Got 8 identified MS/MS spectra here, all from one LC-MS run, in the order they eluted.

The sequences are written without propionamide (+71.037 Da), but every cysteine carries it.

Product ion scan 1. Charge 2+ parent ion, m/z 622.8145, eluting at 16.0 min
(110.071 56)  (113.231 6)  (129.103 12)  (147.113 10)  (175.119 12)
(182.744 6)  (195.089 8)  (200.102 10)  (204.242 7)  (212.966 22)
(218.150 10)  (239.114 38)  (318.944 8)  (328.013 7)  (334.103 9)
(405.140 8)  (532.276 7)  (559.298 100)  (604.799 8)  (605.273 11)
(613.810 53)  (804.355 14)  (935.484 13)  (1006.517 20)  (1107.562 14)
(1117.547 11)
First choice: HTATGDTIVSSR
Estimated confidence: 0.90
Could also be: nothing close
Chemical formula: C50H85N17O20
Calculated mass: 1243.6157 Da
Backbone bonds with an ion: 4 of 11
From protein: Ribosome-releasing factor 2, mitochondrial (GFM2, A6QNM2)
Marked peaks: y1 175.119 | y9 935.484 | y10 1006.517 | y11 1107.562 | b2 239.114 | precursor-H2O++ 613.810 | imm(H) 110.071

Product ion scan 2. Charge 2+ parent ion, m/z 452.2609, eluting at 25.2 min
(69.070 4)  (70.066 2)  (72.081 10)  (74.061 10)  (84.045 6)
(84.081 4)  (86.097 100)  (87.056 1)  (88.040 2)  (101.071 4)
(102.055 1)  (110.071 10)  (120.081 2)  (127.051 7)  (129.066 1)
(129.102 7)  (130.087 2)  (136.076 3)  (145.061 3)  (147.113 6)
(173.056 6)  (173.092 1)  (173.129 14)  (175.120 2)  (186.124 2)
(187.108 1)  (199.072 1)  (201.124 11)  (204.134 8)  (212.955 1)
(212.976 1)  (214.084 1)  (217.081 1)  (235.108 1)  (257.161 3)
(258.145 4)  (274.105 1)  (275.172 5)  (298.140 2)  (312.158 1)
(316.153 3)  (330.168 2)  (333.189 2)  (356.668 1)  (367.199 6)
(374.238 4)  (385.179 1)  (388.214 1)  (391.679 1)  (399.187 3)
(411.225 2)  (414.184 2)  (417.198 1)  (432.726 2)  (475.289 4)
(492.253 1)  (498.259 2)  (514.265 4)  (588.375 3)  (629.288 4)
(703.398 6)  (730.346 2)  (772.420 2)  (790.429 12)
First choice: ISDLTVQK
Estimated confidence: 0.99
Could also be: nothing close
Chemical formula: C39H70N10O14
Calculated mass: 902.5073 Da
Backbone bonds with an ion: 7 of 7
From protein: Aspartate--tRNA ligase, cytoplasmic (DARS1, Q3SYZ4)
Marked peaks: y1 147.113 | y2 275.172 | y3 374.238 | y4 475.289 | y5 588.375 | y6 703.398 | y7 790.429 | b2 201.124 | b3 316.153 | y1-H2O 129.102 | y1-NH3 130.087 | y2-H2O 257.161 | y2-NH3 258.145 | y7-H2O 772.420 | b3-H2O 298.140 | b4-H2O 411.225 | a2 173.129 | int. DLT-H2O 312.158 | int. DLT 330.168 | int. SDLT 417.198 | imm(V) 72.081 | imm(T) 74.061 | imm(Q-NH3) 84.045 | imm(K-NH3) 84.081 | imm(L/I) 86.097 | imm(D) 88.040 | imm(Q) 101.071

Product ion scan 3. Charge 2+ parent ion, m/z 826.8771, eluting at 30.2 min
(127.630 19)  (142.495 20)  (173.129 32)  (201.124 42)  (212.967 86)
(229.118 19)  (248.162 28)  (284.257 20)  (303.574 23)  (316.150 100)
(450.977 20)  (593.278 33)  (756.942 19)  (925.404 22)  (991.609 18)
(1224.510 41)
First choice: SLDIGNQM(+15.99)NASEETK
Estimated confidence: 0.90
Could also be: nothing close
Chemical formula: C65H109N19O29S
Calculated mass: 1651.7359 Da
Backbone bonds with an ion: 6 of 14
From protein: SCY1-like protein 2 (SCYL2, A6QLN8)
Marked peaks: y2 248.162 | y5 593.278 | y8 925.404 | y11 1224.510 | b2 201.124 | b3 316.150 | a2 173.129 | int. LD 229.118

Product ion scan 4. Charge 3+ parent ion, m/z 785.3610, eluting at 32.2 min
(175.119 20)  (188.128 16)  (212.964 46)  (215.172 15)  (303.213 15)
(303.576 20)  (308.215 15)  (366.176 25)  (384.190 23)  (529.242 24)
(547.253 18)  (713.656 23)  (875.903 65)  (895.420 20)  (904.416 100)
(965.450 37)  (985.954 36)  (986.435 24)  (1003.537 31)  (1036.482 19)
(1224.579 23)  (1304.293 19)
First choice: TGGPAYGPNSDLSTASETESEKR
Estimated confidence: 0.90
Could also be: nothing close
Chemical formula: C96H152N28O41
Calculated mass: 2353.0670 Da
Backbone bonds with an ion: 8 of 22
From protein: FMR1 autosomal homolog 2 (FXR2, E1B9L5)
Marked peaks: y1 175.119 | y2 303.213 | y8 965.450 | y9 1036.482 | y11 1224.579 | y16++ 875.903 | y17++ 904.416 | y18++ 985.954 | b5 384.190 | b6 547.253 | y17-H2O++ 895.420 | b5-H2O 366.176 | b6-H2O 529.242

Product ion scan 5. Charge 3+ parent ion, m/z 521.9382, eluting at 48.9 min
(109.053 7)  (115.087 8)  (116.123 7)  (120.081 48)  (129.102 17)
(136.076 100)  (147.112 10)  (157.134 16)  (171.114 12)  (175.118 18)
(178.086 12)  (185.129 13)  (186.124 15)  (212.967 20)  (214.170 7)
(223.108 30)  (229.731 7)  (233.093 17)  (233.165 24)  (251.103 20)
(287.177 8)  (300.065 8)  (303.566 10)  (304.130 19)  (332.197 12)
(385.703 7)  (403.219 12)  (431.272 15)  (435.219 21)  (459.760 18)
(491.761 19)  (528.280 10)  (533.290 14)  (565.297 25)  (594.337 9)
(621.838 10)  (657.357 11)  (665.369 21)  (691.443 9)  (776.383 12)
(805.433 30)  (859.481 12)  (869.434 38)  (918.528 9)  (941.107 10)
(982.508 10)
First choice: YSALFLGM(+15.99)AYGAKR
Estimated confidence: 0.99
Could also be: nothing close
Chemical formula: C72H110N18O19S
Calculated mass: 1562.7915 Da
Backbone bonds with an ion: 9 of 13
Marked peaks: y1 175.118 | y4 431.272 | y5 594.337 | y6 665.369 | y8 869.434 | y9 982.508 | y9++ 491.761 | y10++ 565.297 | y11++ 621.838 | y12++ 657.357 | b2 251.103 | b4 435.219 | y8-CH4SO 805.433 | y9-CH4SO++ 459.760 | b2-H2O 233.093 | b3-H2O 304.130 | a2 223.108 | int. AL-CO 157.134 | int. LG 171.114 | int. AL 185.129 | int. ALF 332.197 | imm(F) 120.081 | imm(Y) 136.076

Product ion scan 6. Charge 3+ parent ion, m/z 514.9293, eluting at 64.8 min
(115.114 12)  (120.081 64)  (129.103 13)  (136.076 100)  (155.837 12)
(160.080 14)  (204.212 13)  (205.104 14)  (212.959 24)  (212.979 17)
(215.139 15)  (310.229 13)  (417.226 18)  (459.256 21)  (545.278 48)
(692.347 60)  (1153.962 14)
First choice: MTILQTYFQQNR
Estimated confidence: 0.90
Could also be: nothing close
Chemical formula: C68H107N19O20S
Calculated mass: 1541.7660 Da
Backbone bonds with an ion: 4 of 11
From protein: V-type proton ATPase subunit G 1 (ATP6V1G1, P79251)
Marked peaks: y3 417.226 | y4 545.278 | y5 692.347 | b4 459.256 | a2 205.104 | int. TI 215.139 | imm(F) 120.081 | imm(Y) 136.076

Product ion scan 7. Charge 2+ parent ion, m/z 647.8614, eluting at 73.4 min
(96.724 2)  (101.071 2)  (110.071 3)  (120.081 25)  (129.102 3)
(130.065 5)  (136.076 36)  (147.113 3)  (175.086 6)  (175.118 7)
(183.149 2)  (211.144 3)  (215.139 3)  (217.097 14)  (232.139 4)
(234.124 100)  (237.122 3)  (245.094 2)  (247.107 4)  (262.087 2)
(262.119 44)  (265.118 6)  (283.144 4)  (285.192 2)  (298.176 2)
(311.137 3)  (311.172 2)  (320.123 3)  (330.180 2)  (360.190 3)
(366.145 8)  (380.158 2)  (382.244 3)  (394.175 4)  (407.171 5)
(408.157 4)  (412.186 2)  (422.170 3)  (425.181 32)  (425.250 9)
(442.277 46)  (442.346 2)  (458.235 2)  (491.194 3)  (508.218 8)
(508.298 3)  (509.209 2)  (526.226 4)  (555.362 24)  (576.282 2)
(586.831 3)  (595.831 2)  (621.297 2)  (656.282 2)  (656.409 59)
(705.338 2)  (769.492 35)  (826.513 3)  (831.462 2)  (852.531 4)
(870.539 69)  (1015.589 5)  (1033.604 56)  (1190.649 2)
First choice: NFYTLTLPLGR
Estimated confidence: 0.99
Could also be: nothing close
Chemical formula: C61H95N15O16
Calculated mass: 1293.7081 Da
Backbone bonds with an ion: 8 of 10
From protein: Epoxide hydrolase 1 (EPHX1, A0A3Q1M9R4)
Marked peaks: y1 175.118 | y2 232.139 | y4 442.277 | y5 555.362 | y6 656.409 | y7 769.492 | y8 870.539 | y9 1033.604 | b2 262.119 | b3 425.181 | b4 526.226 | y4-NH3 425.250 | y8-H2O 852.531 | y9-H2O 1015.589 | y9-H2O++ 508.298 | b2-NH3 245.094 | b3-H2O 407.171 | b3-NH3 408.157 | b4-H2O 508.218 | b5-H2O 621.297 | a2 234.124 | int. LP-CO 183.149 | int. LP 211.144 | int. TL 215.139 | int. YT-CO 237.122 | int. YT-H2O 247.107 | int. YT 265.118 | int. FY-CO 283.144 | int. FY 311.137 | int. FYT-H2O 394.175 | int. FYT 412.186 | imm(F) 120.081 | imm(Y) 136.076

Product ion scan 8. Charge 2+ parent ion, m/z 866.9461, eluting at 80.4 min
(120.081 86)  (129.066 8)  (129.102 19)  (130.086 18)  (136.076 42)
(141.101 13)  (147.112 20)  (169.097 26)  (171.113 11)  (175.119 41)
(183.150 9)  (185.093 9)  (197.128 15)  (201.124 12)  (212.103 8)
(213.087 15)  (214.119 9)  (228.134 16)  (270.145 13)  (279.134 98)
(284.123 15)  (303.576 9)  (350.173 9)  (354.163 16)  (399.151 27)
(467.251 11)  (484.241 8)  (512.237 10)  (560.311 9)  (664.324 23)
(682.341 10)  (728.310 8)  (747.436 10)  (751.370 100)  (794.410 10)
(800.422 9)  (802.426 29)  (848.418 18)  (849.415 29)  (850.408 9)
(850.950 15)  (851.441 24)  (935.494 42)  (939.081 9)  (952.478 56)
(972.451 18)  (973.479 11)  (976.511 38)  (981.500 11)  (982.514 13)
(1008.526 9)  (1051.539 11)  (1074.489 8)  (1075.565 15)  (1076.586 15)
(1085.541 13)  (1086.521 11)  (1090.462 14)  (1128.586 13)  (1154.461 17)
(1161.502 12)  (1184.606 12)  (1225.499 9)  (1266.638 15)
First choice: (-17.03)-QIEINTVSASFGGLASR
Estimated confidence: 0.90
Could also be: nothing close
Chemical formula: C75H121N21O26
Calculated mass: 1731.8792 Da
Backbone bonds with an ion: 7 of 16
From protein: Glutathione synthetase (GSS, Q5EAC2)
Marked peaks: y1 175.119 | y6 560.311 | y8 794.410 | y10 952.478 | y11 1051.539 | y13 1266.638 | b3 354.163 | b4 467.251 | b6 682.341 | y9-NH3 848.418 | y16-H2O++ 802.426 | b6-H2O 664.324 | a2 197.128 | int. GGL 228.134 | imm(F) 120.081

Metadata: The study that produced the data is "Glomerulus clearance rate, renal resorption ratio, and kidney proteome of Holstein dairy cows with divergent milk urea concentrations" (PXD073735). Organism: Bos taurus. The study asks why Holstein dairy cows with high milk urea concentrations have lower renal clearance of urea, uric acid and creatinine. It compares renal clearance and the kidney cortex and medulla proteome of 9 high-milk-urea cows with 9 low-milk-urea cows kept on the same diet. Conditions of this sample: strain: German Holstein; material: kidney cortex and medulla; medium: total mixed ration, 15% crude protein. Proteins were proteolysed with trypsin. The instrument was Q Exactive HF.